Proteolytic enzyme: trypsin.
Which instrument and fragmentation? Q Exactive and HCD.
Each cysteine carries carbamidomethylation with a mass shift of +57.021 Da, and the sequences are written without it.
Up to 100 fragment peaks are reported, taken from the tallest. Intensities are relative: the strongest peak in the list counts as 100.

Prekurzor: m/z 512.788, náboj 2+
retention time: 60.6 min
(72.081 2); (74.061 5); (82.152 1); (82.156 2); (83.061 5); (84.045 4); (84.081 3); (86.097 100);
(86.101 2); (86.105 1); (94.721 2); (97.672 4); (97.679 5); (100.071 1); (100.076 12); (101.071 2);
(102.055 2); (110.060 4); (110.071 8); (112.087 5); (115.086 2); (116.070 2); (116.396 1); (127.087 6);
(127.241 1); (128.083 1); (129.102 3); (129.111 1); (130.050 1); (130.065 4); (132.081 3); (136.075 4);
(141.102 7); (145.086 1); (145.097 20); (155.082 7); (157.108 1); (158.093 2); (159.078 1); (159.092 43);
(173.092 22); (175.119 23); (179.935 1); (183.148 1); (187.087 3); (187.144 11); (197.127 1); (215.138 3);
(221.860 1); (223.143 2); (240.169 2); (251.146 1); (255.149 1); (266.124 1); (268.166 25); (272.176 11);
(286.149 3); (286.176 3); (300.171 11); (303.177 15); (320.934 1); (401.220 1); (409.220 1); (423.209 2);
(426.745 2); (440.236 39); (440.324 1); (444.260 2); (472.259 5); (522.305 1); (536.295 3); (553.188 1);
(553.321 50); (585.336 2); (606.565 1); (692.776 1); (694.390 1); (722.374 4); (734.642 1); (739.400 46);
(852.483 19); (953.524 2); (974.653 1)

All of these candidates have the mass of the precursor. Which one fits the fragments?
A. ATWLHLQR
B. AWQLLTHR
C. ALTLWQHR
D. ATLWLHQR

Choice D, ATLWLHQR.

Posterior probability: 0.99
What each peak is:
imm(L/I) 86.097
y4+ 553.321
y5+ 739.400
imm(W) 159.092
y3+ 440.236
b3-H2O+ 268.166
y1+ 175.119
b2+ 173.092
a2+ 145.097
y6+ 852.483
y2+ 303.177
int(LW) 300.171
int(LW-CO) 272.176
int(TL-CO) 187.144
imm(H) 110.071
b2-H2O+ 155.082
b4+ 472.259
imm(R-NH3) 112.087
imm(T) 74.061
imm(Q-NH3) 84.045
y5-NH3+ 722.374
int(TL) 215.138
y4-NH3+ 536.295
y2-NH3+ 286.149
b3+ 286.176
y3-NH3+ 423.209
y7+ 953.524
a4+ 444.260
b5+ 585.336
y6++ 426.745
y1-NH3+ 158.093
imm(Q) 101.071
int(TL-H2O) 197.127
int(HQ) 266.124
y1-H2O+ 157.108
int(TLW) 401.220